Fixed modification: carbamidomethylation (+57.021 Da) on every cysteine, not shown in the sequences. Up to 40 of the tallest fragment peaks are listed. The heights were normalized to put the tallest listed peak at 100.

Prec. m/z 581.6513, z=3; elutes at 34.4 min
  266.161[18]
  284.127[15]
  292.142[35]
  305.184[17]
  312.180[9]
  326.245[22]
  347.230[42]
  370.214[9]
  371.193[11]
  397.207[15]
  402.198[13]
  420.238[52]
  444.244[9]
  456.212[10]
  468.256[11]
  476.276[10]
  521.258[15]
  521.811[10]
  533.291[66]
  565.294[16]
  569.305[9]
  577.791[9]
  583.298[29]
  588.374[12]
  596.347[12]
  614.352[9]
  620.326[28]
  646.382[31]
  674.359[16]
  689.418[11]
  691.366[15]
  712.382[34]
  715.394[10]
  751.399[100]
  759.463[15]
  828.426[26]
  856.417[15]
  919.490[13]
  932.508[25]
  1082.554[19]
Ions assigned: 347.230 is y3 +LSK | 476.276 is y4 +E | 646.382 is y6 +LG | 759.463 is y7 +L | 919.490 is y8 +C | 1082.554 is y9 +Y | 674.359 is y11++ +HK | 751.399 is y13++ +PG | 533.291 is b5 | 292.142 is PGH internal | 420.238 is PGHK internal | 583.298 is PGHKY internal
Suggested sequence: LQPGHKYCLLGELSK
Estimated confidence: near certain
PTMs: only the fixed ones
Chemical formula: C78H127N21O22S
Calculated mass: 1741.9185 Da
Mass error: +7.8 ppm
Explained intensity: 51%
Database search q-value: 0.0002
From protein: Predicted protein (F2EKQ2)
Protein positions: 178-192
Taxon: Hordeum vulgare
Measured neutral mass: 1741.932 Da
Order not fixed by the main ion series: L1-Q2, P3-G4, L10-G11, L13-K15

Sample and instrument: The sample was taken from Hordeum vulgare. Sample conditions: strain: Morex. Enzymatic digestion was performed using trypsin. The instrument in this experiment was maXis.